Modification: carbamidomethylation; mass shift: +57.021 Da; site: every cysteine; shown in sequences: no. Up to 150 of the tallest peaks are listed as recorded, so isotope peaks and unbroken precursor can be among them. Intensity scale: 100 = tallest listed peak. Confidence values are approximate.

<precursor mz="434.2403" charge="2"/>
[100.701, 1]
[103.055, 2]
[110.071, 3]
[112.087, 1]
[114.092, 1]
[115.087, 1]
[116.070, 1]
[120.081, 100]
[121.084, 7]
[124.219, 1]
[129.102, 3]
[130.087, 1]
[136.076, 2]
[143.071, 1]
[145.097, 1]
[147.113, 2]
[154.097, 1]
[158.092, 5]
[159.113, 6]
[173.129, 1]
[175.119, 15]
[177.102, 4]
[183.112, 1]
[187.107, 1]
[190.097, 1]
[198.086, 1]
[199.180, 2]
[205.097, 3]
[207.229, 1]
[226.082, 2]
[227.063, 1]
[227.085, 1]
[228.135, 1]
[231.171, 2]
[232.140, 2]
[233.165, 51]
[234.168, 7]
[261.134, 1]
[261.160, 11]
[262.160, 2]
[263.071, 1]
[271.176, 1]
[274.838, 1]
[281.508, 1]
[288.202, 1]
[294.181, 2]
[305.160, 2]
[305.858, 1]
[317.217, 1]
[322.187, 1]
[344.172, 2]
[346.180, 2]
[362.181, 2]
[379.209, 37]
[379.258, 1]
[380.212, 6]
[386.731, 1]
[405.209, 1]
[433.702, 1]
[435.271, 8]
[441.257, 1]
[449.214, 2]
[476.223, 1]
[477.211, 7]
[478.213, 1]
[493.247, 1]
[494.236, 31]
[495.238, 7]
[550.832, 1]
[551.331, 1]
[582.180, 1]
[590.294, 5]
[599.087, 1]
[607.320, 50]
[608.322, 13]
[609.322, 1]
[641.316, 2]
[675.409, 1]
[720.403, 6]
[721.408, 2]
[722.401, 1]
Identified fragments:
- 175.119: y1 +R
- 322.187: y2 +F
- 379.209: y3 +G
- 494.236: y4 +N[Deamidated]
- 607.320: y5 +L
- 720.403: y6 +L
- 261.160: b2 +FL
- 158.092: y1-NH3
- 305.160: y2-NH3
- 362.181: y3-NH3
- 476.223: y4-H2O
- 477.211: y4-NH3
- 590.294: y5-NH3
- 233.165: a2
- 177.102: int GF-CO
- 205.097: int GF
- 112.087: immonium R-NH3
- 120.081: immonium F
- 121.084: immonium F+i
- 234.168: a2+i
- 262.160: b2+i
- 380.212: y3+i
- 478.213: y4-NH3+i
- 495.238: y4+i
- 608.322: y5+i
- 609.322: y5+2i
- 721.408: y6+i
Best match: FLLN[Deamidated]GFR [99%]
Calculated mass: 866.4650 Da; Error: +1.2 ppm; Explained intensity: 83%; Bonds covered: 6 of 6; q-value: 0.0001; Protein match: RAF proto-oncogene serine/threonine-protein kinase (RAF1, P04049); Position in protein: 158-164; Taxon: Homo sapiens; Precursor neutral mass: 866.466 Da; Residues whose order the peaks leave open: none

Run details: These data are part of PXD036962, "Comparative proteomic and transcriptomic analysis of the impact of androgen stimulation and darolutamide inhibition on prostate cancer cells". The sample is from Homo sapiens. Androgen-sensitive VCaP prostate cancer cells were stimulated with the synthetic androgen R1881 and treated with the AR antagonist darolutamide, and profiled by label-free proteomics at two time points. The study compares protein responses with transcript responses to androgen stimulation and AR inhibition. VCaP cells lysed in 5% SDS, trypsin digestion (S-trap), high-pH reverse phase fractionation into 6 fractions, 2 h nanoLC-MS/MS on Q Exactive Plus, label-free quantification with MaxQuant. Sample conditions: strain: VCaP; material: prostate cancer cell line. The digesting enzyme was trypsin. Acquisition details: instrument Q Exactive Plus, fragmentation HCD.